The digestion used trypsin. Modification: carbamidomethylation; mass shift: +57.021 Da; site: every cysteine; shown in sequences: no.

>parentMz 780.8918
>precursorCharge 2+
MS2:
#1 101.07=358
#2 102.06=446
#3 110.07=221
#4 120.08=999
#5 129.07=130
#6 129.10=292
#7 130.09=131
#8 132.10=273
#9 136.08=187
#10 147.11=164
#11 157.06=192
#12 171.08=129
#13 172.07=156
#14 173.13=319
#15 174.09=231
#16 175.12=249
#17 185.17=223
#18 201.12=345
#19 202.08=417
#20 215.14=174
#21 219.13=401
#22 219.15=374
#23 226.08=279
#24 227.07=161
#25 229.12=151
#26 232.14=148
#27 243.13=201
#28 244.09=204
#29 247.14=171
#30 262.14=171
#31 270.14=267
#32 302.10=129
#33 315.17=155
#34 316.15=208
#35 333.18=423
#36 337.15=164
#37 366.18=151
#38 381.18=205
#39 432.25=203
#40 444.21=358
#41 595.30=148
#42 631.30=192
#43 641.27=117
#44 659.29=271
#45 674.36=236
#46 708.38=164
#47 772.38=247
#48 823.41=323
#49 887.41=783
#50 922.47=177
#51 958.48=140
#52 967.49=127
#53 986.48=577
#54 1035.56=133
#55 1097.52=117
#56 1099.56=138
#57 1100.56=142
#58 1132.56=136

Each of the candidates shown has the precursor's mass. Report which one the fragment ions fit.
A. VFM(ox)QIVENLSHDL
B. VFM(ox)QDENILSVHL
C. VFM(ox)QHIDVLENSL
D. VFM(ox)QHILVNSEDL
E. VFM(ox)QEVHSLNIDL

C: VFM(ox)QHIDVLENSL.

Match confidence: confident, 99%
Interpreted peaks: y1 132.10, y2 219.13, y3 333.18, b2 247.14, b5 659.29, b6 772.38, b7 887.41, b7^2+ 444.21, b8 986.48, b9 1099.56, y2-H2O 201.12, y3-H2O 315.17, y3-NH3 316.15, b5-CH4SO 595.30, b6-CH4SO 708.38, b7-CH4SO 823.41, b8-CH4SO 922.47, b9-CH4SO 1035.56, a2 219.15, a5 631.30, a8 958.48, internal NS-CO 174.09, internal NS 202.08, internal LE-CO 215.14, internal EN-H2O 226.08, internal ID 229.12, internal LE 243.13, internal EN 244.09, internal HID 366.18, imm. Q 101.07, imm. E 102.06, imm. H 110.07, imm. F 120.08, b9 M+1 1100.56